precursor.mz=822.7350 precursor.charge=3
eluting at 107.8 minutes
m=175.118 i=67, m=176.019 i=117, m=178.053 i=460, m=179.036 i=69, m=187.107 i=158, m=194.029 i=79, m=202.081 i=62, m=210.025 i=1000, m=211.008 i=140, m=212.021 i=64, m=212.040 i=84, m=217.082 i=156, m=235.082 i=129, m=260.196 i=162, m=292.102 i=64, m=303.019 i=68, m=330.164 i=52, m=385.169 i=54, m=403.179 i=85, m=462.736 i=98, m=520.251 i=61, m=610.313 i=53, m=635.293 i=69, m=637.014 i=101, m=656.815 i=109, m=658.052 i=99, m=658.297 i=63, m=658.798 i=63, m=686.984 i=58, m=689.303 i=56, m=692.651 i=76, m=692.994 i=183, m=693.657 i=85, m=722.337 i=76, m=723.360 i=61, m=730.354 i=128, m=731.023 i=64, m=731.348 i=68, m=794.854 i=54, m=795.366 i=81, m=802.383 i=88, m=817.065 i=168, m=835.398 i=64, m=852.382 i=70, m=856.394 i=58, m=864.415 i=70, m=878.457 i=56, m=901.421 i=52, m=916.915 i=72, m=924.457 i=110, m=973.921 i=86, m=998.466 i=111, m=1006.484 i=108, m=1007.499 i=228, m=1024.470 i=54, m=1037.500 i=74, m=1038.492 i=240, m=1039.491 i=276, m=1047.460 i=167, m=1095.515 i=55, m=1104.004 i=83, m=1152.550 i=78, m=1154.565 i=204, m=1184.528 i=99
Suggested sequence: HN(-nh3)GTGGKSIYGEKFEDENFILK
Confidence in the match: likely
Fragment assignments:
260.20 y2 +LK
878.46 y7
1007.50 y8 +E
1154.57 y9 +F
235.08 b2 +HN(-nh3)
292.10 b3 +G
635.29 b7
835.40 b9 +SI
998.47 b10 +Y
1184.53 b12 +GE
656.82 b13++ +K
730.35 b14++ +F
852.38 b16++ +ED
916.92 b17++ +E
973.92 b18++ +N
1047.46 b19++ +F
1104.00 b20++ +I
864.42 y14-NH3++
817.07 precursor-NH3+++

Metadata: The study's record names Homo sapiens and Mus musculus. The proteins were cleaved with trypsin. Instrument for these spectra: Q Exactive.